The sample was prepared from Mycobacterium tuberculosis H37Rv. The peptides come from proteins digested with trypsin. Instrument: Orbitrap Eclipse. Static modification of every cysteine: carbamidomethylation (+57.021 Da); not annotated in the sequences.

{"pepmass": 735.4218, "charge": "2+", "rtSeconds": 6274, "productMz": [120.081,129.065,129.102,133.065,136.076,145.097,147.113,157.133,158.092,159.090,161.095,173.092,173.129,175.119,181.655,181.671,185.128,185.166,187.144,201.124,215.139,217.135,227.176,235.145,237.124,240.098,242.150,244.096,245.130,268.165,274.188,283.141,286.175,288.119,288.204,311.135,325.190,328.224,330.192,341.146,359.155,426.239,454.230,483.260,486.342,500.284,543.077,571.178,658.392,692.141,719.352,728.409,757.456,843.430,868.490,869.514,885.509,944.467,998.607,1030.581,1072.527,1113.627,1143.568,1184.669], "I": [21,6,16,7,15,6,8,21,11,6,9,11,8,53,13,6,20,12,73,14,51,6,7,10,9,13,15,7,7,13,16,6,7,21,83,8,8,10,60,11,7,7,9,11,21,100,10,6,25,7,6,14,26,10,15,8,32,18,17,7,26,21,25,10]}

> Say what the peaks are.
175.119 y1, 274.188 y2, 486.342 y4, 658.392 y6, 757.456 y7, 885.509 y8, 998.607 y9, 1113.627 y10, 1184.669 y11, 185.128 b2, 286.175 b3, 158.092 y1-NH3, 868.490 y8-NH3, 268.165 b3-H2O, 454.230 b5-H2O, 157.133 a2, 288.119 internal TAD, 359.155 internal ATAD

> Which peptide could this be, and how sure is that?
{"LATADIQVGDVLVR": "99%"}
Probably mixed in: TLLAGATDLDPDLR, charge 2, m/z 735.89; its peaks: 215.139 b2, 288.204 y2, 328.224 b3, 500.284 y4, 944.467 y8, 1072.527 y10, 1143.568 y11